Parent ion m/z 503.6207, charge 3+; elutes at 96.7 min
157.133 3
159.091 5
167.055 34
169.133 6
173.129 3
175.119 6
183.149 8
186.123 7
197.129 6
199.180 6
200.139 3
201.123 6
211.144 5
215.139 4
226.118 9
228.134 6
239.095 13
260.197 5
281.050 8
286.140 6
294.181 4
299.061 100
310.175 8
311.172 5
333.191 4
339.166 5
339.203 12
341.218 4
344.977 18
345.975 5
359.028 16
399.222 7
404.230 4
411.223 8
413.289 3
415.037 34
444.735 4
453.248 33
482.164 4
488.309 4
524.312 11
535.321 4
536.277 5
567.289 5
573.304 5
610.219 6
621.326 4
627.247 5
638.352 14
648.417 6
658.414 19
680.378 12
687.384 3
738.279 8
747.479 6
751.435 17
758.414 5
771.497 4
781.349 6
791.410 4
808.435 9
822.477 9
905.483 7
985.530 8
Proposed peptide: GKPIQYALNLTYK (0.99)
Formula: C71H113N17O19 | Intensity explained: 15% | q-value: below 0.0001 | Protein match: Iron-sulfur cluster assembly scaffold protein IscU (iscU, O67045) | Taxon: Aquifex aeolicus
Marked peaks: 186.123 is b2+, 310.175 is y2+, 411.223 is y3+, 524.312 is b5+, 621.326 is y5-NH3+, 638.352 is y5+, 687.384 is b6+, 751.435 is y6+, 758.414 is b7+, 822.477 is y7+, 985.530 is b9+

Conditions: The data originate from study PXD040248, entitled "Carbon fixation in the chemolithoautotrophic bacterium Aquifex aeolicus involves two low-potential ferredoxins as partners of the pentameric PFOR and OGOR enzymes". Derived from Aquifex aeolicus. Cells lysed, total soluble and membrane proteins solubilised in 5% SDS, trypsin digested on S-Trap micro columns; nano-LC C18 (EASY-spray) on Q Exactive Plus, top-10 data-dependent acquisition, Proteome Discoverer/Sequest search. The sample: strain: VF5; material: cells; medium: SME mineral medium with thiosulfate under H2/CO2; time: late exponential phase; extract: total protein extract (5% SDS), S-Trap digestion. Cleaved with trypsin. The experiment used HCD for fragmentation.